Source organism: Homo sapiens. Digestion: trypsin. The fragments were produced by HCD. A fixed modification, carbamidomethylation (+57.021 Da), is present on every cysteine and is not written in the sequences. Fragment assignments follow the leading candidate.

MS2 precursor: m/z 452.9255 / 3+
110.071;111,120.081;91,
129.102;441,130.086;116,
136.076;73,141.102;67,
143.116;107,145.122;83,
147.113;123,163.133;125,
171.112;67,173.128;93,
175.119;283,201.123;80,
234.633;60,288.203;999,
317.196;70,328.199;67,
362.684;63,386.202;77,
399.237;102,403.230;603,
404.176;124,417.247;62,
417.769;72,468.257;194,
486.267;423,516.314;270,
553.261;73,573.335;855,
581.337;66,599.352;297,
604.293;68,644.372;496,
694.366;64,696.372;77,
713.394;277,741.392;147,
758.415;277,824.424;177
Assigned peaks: y1+ 175.119 | y2+ 288.203 | y3+ 403.230 | y4+ 516.314 | y5+ 573.335 | y6+ 644.372 | y7+ 758.415 | b3+ 328.199 | b4+ 399.237 | b5+ 486.267 | b6+ 599.352 | b7+ 713.394 | y3-NH3+ 386.202 | y7-NH3+ 741.392 | b5-H2O+ 468.257 | b5-H2O++ 234.633 | b6-H2O+ 581.337 | b7-NH3+ 696.372 | b9-NH3+ 824.424 | internal GL-CO 143.116 | internal GL 171.112 | internal SL-CO 173.128 | internal SL 201.123
Peptide call: KAQASLNAGLDLR
Confidence in the match: 0.99
Share of listed intensity explained: 77%
Taxon: Homo sapiens
Order not fixed by the main ion series: K1-Q3